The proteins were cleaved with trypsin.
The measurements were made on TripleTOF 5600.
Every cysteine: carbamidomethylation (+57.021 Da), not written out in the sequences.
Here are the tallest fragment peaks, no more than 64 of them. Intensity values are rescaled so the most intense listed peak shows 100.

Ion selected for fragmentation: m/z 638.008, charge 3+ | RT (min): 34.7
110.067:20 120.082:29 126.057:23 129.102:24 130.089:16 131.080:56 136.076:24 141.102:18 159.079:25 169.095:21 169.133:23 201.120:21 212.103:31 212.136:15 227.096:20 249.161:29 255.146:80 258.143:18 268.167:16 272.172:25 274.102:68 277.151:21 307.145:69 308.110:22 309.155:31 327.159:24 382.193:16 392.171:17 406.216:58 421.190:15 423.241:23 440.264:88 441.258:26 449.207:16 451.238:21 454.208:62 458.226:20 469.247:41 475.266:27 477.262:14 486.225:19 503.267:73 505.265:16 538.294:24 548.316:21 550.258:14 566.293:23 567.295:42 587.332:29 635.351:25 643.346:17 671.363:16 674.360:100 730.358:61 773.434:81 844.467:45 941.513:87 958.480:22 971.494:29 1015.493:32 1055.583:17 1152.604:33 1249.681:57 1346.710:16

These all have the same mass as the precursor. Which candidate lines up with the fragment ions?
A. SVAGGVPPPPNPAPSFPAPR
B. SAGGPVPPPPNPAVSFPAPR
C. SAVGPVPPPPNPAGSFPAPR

Best fit: B
Ion types: b and y; matched: 5 for A, 15 for B and 6 for C.

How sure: 99%
Matched peaks: {"F immonium": 120.08, "a2+": 131.08, "b2+": 159.08, "internal-PN": 212.10, "y2-NH3+": 255.15, "internal-AVS": 258.14, "internal-PAV": 268.17, "y2+": 272.17, "internal-PPN": 309.16, "y4-NH3+": 423.24, "y4+": 440.26, "b6-H2O+": 451.24, "b6+": 469.25, "b7+": 566.29, "y5+": 587.33, "y6+": 674.36, "y7+": 773.43, "y8+": 844.47, "y9+": 941.51, "b11+": 971.49, "y10+": 1055.58, "y11+": 1152.60, "y12+": 1249.68, "y13+": 1346.71}